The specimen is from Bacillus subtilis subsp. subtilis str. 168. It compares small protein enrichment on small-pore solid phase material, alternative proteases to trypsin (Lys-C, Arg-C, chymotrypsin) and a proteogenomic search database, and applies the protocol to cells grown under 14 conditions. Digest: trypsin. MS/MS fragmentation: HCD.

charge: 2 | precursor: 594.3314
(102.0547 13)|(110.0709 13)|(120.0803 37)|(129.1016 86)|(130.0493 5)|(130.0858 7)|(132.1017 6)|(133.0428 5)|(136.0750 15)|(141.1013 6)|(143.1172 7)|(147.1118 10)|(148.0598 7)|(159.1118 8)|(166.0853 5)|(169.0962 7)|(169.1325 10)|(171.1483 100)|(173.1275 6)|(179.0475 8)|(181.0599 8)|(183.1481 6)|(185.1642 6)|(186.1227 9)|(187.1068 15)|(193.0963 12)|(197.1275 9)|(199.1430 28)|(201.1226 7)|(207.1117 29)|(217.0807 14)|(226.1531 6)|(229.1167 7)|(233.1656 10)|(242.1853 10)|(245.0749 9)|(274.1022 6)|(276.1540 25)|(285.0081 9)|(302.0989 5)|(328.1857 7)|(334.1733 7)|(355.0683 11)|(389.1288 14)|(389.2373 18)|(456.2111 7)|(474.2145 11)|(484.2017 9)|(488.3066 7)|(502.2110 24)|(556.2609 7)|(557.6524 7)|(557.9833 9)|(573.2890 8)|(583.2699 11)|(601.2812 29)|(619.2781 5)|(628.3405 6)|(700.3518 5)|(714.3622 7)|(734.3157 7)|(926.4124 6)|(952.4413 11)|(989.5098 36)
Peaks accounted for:
148.0598 → y1 +E
276.1540 → y2 +K
389.2373 → y3 +I
488.3066 → y4 +V
989.5098 → y9
199.1430 → b2 +VV
700.3518 → b7
130.0493 → y1-H2O
171.1483 → a2
274.1022 → int. SGE
302.0989 → int. GED
328.1857 → int. DLV
389.1288 → int. SGED
102.0547 → imm. E
Shortlist:
1) VVSGEDLVIKE [99%]
Chemical formula: C52H90N12O19
Theoretical neutral mass: 1186.6445 Da
Precursor error: +3.1 ppm
Cleavages seen: 5 of 10
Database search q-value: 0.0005
Protein: RNA-binding protein YlxQ (rulQ, P32729)
Location: 19-29
Protein's organism: Bacillus subtilis
Neutral mass: 1186.648 Da
Residues the ladder does not order: S3-L7